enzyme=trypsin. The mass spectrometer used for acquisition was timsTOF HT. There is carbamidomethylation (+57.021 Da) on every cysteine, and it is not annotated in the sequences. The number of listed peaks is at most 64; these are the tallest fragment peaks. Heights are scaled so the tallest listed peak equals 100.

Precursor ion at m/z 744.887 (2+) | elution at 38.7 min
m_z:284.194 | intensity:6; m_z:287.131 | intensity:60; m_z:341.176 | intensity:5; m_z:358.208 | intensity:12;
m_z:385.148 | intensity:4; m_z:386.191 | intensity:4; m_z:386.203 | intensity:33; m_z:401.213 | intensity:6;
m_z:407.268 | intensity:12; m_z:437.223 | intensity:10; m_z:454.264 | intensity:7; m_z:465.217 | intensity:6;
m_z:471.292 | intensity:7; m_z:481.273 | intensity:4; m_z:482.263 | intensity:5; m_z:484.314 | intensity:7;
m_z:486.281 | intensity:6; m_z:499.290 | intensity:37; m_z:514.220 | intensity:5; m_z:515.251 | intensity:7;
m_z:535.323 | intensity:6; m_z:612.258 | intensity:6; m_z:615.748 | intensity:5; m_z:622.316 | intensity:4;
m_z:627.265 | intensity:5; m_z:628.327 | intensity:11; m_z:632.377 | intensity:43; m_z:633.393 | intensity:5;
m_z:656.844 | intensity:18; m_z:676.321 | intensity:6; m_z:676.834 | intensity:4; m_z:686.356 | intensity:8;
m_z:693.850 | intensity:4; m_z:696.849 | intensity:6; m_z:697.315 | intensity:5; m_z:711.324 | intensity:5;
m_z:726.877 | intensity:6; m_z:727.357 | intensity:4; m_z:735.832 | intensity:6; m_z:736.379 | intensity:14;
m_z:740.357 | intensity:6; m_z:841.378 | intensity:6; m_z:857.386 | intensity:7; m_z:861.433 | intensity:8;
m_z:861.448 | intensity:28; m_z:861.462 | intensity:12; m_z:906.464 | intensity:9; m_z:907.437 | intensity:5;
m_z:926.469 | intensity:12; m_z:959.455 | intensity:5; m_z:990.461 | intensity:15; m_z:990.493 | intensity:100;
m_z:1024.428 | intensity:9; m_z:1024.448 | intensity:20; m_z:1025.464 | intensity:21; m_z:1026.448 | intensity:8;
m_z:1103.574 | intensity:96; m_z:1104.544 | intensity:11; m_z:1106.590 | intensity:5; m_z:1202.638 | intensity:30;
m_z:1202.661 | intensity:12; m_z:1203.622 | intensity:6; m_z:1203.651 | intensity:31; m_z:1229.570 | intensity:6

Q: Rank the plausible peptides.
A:
1) TGQVIEDNPQFLK, probability 0.99

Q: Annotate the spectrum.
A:
b3 287.13
a4 358.21
b4 386.20
y3 407.27
a5 471.29
b5-H2O 481.27
b5-NH3 482.26
b5 499.29
y4 535.32
b6 628.33
y5 632.38
y11-H2O++ 656.84
prec-NH3++ 736.38
b8 857.39
y7 861.45
y8 990.49
y9 1103.57
y10 1202.64
y10 isotope 1203.65
b11 1229.57

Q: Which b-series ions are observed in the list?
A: b3, b4, b5, b6, b8 and b11.

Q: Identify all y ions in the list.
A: y3, y4, y5, y7, y8, y9 and y10.

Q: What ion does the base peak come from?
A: m/z 990.493 = y8; the last 8 residues (EDNPQFLK), charge 1+.